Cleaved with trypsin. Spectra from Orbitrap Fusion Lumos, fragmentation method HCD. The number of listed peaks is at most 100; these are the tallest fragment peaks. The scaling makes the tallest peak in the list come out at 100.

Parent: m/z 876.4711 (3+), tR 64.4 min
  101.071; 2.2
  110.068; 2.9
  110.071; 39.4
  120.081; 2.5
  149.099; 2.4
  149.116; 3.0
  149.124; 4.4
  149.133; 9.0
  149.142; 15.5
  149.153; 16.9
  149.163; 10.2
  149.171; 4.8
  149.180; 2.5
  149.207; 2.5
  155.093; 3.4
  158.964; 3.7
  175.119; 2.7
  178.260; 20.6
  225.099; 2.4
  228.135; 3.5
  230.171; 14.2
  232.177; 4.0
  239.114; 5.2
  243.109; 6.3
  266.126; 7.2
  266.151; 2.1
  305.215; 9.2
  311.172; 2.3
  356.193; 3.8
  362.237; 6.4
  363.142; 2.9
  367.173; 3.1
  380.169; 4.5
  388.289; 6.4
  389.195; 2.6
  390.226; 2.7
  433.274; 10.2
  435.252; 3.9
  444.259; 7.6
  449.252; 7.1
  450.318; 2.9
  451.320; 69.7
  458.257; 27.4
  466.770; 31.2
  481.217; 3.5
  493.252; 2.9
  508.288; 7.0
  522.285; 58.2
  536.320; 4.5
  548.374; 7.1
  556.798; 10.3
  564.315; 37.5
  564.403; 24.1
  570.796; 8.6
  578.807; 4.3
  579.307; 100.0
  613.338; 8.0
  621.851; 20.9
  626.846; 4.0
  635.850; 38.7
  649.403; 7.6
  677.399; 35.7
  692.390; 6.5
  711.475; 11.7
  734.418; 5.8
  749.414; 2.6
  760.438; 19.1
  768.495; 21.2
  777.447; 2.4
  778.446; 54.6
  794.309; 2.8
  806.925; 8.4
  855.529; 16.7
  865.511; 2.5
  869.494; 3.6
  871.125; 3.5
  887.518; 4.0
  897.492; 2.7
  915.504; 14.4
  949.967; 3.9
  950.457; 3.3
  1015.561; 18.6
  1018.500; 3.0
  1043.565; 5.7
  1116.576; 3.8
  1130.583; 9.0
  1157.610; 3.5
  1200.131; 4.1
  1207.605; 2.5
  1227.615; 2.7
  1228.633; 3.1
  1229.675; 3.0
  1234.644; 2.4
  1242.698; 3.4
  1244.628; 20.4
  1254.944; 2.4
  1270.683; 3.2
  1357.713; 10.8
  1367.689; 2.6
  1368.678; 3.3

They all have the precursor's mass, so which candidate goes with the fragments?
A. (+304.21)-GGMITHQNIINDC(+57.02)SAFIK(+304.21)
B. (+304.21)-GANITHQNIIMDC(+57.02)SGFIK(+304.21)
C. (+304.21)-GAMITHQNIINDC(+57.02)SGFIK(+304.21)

C = (+304.21)-GAMITHQNIINDC(+57.02)SGFIK(+304.21). The number of matched b and y ions is 4 for A, 12 for B and 26 for C.

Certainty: firm
Identified fragments: y1 451.320 | y2 564.403 | y3 711.475 | y4 768.495 | y5 855.529 | y6 1015.561 | y6^2 508.288 | y7 1130.583 | y8 1244.628 | y9 1357.713 | b1 362.237 | b2 433.274 | b3 564.315 | b4 677.399 | b5 778.446 | b6 915.504 | b6^2 458.257 | b7 1043.565 | b7^2 522.285 | b8 1157.610 | b8^2 579.307 | b9 1270.683 | b9^2 635.850 | b10^2 692.390 | b11^2 749.414 | b12^2 806.925 | b5-H2O 760.438 | b6-H2O 897.492 | b6-H2O^2 449.252 | b8-NH3^2 570.796 | b9-H2O^2 626.846 | b15-H2O^2 949.967 | b15-NH3^2 950.457 | a3 536.320 | a4 649.403 | a9 1242.698 | NI internal 228.135 | TH internal 239.114 | QN internal 243.109 | HQ internal 266.126 | QNI internal 356.193 | THQ internal 367.173 | HQN internal 380.169 | THQN internal 481.217 | HQNI internal 493.252 | imm. Q 101.071 | imm. H 110.071 | imm. F 120.081 | tag ion 305.215